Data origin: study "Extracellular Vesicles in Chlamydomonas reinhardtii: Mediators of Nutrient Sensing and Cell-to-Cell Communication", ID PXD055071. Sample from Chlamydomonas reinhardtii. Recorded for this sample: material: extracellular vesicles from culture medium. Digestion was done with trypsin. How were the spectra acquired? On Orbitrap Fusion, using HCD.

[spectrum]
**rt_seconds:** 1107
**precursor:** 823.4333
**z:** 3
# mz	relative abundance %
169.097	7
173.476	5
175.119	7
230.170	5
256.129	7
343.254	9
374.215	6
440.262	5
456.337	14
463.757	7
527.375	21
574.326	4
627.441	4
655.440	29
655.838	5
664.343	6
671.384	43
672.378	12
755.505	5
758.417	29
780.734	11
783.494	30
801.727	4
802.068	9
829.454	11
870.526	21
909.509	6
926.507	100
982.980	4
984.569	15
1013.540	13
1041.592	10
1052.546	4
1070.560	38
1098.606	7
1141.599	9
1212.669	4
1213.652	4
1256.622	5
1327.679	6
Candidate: [TMT6plex]-LLAQQSGGGGNDAGSPASPSLAQR (confidence 90%)
Mods: a TMT 6/10/11-plex tag on the N-terminus; Formula: C99[13C]4H171N32[15N]O37; Bonds covered: 20 of 23; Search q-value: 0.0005; Protein: EF-hand domain-containing protein (CHLRE_17g718900v5, A0A2K3CQ62); Residues: 1056-1079; Taxon: Chlamydomonas reinhardtii; Precursor neutral mass: 2467.278 Da; Order not fixed by the main ion series: S20-L21, A22-Q23
Explained peaks: int PA 169.097 | y1 175.119 | cleaved tag 230.170 | int SPA 256.129 | b1 343.254 | y3 374.215 | b2 456.337 | y9++ 463.757 | b3 527.375 | y5 574.326 | a4 627.441 | b4 655.440 | y6 671.384 | y7 758.417 | b5 783.494 | y8 829.454 | b6 870.526 | y9 926.507 | b8 984.569 | y10 1013.540 | b9 1041.592 | y11-H2O 1052.546 | y11 1070.560 | b10 1098.606 | y12 1141.599 | y13 1256.622 | b12 1327.679